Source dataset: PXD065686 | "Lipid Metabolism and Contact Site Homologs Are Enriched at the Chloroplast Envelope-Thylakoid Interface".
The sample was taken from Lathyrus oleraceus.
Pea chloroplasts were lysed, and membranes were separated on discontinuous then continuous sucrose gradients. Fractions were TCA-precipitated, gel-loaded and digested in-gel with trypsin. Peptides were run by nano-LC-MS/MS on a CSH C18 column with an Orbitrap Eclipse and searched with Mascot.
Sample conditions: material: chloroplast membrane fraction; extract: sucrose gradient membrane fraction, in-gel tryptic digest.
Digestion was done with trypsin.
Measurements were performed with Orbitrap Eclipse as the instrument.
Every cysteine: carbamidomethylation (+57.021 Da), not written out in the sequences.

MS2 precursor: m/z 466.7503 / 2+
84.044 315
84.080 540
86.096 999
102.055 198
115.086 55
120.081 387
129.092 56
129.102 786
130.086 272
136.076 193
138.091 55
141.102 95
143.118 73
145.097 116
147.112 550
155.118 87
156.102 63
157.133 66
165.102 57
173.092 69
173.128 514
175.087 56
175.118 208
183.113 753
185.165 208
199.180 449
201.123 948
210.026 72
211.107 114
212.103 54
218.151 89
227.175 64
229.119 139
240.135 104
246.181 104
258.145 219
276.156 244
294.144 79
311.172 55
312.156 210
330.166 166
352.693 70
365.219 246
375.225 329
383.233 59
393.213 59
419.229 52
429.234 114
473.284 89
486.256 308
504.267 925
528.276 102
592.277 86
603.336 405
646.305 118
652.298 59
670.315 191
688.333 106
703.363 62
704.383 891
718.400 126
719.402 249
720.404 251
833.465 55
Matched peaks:
mz,ion
147.11,y(1) +K
276.16,y(2) +E
375.23,y(3) +V
504.27,y(4) +E
603.34,y(5) +V
704.38,y(6) +T
352.69,y(6)++
229.12,b(2) +EV
330.17,b(3) +T
429.23,b(4) +V
129.10,y(1)-H2O
130.09,y(1)-NH3
258.15,y(2)-H2O
486.26,y(4)-H2O
211.11,b(2)-H2O
312.16,b(3)-H2O
102.06,a(1)
201.12,a(2)
84.04,Imm-E-H2O
84.08,Imm-K-NH3
Putative peptide: EVTVEVEK
Conf.: 99%
Mods: none
Formula: C40H69N9O16
Calculated monoisotopic mass: 931.4862 Da
Mass error: -0.2 ppm
Share of listed intensity explained: 52%
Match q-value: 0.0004
Taxon: Pisum sativum
Neutral mass: 931.486 Da
Residues the ladder does not order: E1-V2